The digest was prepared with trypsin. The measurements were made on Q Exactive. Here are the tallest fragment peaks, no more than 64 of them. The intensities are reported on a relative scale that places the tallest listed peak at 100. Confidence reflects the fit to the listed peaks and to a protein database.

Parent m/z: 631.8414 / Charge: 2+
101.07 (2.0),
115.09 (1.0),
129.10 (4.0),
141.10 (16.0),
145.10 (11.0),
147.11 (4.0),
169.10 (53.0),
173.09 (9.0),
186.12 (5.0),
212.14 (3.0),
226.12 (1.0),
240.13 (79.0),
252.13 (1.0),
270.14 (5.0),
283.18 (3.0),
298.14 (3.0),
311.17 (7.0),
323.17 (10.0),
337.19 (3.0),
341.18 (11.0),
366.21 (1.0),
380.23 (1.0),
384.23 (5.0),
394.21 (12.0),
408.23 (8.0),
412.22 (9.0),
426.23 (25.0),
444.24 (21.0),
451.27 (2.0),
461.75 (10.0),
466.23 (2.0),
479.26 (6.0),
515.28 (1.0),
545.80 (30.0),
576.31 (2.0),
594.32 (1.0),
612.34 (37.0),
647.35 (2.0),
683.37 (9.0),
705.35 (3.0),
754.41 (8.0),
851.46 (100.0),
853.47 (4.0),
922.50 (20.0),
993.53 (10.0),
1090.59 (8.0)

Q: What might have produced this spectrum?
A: TAPAAPAAPAPAEK
Probability correct: 0.99

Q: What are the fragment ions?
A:
851.46: y(9)
240.13: APA internal
169.10: AP internal
612.34: y(6)
545.80: y(12)++
426.23: y(9)++
444.24: y(4)
922.50: y(10)
141.10: AP-CO internal
394.21: b(5)-H2O
145.10: a(2)
341.18: b(4)
323.17: b(4)-H2O
461.75: y(10)++
993.53: y(11)
173.09: b(2)
412.22: b(5)
683.37: y(7)
408.23: PAAPA internal
754.41: y(8)
1090.59: y(12)
311.17: APAA internal
479.26: PAAPAA internal
270.14: b(3)
384.23: a(5)
129.10: y(1)-H2O
147.11: y(1)
298.14: PAE internal
337.19: PAAP internal
466.23: PAPAE internal
252.13: b(3)-H2O
515.28: y(5)
594.32: y(6)-H2O